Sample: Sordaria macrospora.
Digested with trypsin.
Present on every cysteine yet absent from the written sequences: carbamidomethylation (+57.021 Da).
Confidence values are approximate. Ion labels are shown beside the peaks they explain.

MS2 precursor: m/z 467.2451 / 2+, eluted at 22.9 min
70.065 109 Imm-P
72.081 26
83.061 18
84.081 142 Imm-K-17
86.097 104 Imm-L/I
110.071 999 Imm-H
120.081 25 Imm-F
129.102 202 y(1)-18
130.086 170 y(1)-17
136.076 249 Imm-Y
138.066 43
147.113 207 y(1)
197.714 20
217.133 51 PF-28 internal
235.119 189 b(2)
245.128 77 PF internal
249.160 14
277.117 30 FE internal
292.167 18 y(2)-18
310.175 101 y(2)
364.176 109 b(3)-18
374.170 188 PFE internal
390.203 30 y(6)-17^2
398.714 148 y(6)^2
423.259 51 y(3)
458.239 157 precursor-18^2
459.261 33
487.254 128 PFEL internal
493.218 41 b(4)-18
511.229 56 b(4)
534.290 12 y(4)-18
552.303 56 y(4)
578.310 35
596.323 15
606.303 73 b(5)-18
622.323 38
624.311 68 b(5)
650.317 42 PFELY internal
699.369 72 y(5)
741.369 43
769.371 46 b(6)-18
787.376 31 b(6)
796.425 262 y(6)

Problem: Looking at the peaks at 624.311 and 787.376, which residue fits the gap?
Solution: Taking the difference yields 163.065, in agreement with tyrosine (Y), residue mass 163.063.

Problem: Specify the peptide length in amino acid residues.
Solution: Residues: 7.

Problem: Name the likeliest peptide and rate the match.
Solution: HPFELYK, probability 99%